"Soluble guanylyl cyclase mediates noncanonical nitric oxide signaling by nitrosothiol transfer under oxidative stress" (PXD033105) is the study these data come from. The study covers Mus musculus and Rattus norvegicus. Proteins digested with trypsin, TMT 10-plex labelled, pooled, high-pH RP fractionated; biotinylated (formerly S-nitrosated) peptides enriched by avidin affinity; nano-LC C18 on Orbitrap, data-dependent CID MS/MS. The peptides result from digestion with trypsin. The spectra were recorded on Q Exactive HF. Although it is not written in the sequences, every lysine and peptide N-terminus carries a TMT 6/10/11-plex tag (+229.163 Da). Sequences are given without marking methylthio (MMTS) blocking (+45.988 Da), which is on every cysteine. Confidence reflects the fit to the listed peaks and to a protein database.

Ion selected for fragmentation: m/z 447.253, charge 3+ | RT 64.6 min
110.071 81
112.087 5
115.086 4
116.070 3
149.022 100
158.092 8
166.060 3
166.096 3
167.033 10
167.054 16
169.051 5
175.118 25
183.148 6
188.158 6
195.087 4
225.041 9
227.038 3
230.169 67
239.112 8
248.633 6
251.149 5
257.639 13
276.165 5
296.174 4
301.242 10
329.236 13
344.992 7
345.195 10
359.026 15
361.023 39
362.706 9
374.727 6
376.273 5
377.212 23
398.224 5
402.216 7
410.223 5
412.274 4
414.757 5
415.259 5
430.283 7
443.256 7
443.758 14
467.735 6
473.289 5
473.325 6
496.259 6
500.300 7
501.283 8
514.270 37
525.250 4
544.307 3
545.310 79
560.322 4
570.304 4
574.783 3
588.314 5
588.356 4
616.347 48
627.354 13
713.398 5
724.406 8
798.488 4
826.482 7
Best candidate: VTDAPIHTTR 99%
Mods: only the fixed ones
Chemical formula: C55[13C]4H99N16[15N]O18
Monoisotopic mass: 1338.7459 Da
Share of listed intensity explained: 59%
Backbone bonds with an ion: 9 of 9
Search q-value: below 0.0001
Order not fixed by the main ion series: none
Annotation: {"immonium H": 110.071, "immonium R-17": 112.087, "y1-17": 158.092, "y1": 175.118, "whole tag": 230.169, "HT internal": 239.112, "y4-18^2": 248.633, "IH internal": 251.149, "y4^2": 257.639, "y2": 276.165, "a1": 301.242, "b1": 329.236, "y6^2": 362.706, "y3": 377.212, "y7^2": 398.224, "b2-18": 412.274, "b2": 430.283, "y4-18": 496.259, "y4": 514.270, "b3": 545.310, "a4": 588.356, "b4": 616.347, "y5": 627.354, "b5": 713.398, "y6": 724.406, "a6": 798.488, "b6": 826.482}